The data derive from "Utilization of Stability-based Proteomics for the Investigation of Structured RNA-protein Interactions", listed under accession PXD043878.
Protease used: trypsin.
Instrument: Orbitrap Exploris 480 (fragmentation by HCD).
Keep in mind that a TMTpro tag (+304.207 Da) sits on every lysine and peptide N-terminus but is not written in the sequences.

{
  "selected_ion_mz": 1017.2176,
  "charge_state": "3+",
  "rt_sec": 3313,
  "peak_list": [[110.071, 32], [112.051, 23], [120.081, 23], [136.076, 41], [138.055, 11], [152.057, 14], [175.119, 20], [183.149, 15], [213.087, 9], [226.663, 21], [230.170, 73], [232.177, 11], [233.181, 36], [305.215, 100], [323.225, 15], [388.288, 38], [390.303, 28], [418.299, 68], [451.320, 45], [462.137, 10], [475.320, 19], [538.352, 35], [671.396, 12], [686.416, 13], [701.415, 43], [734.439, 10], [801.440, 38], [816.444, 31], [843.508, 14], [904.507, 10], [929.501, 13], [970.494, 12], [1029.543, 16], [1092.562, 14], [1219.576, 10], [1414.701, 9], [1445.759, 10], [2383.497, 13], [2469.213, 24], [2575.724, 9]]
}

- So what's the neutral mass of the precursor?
  Subtract 1.00728 from the m/z and multiply the result by 3: 3048.631 Da.

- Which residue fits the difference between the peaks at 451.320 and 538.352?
  Gap of 87.032 observed, consistent with residue mass 87.032 for serine (S).

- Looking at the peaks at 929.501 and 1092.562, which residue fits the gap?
  A difference of 163.061 is observed; it matches tyrosine (Y), residue mass 163.063.

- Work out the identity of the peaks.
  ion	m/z
y1	451.32
y2	538.35
y3	701.42
y4	816.44
b1	418.30
b2	475.32
b4	686.42
b5	801.44
b6	929.50
b7	1092.56
a1	390.30
immonium F	120.08
immonium Y	136.08
cleaved tag	305.22

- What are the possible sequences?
  1) LGPNDQYKFYSVNVDYSK: firm, 99%

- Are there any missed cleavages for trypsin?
  Yes, 1: after K8.

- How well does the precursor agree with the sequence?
  Against the calculated m/z of 1017.2199, the error is -2.2 ppm.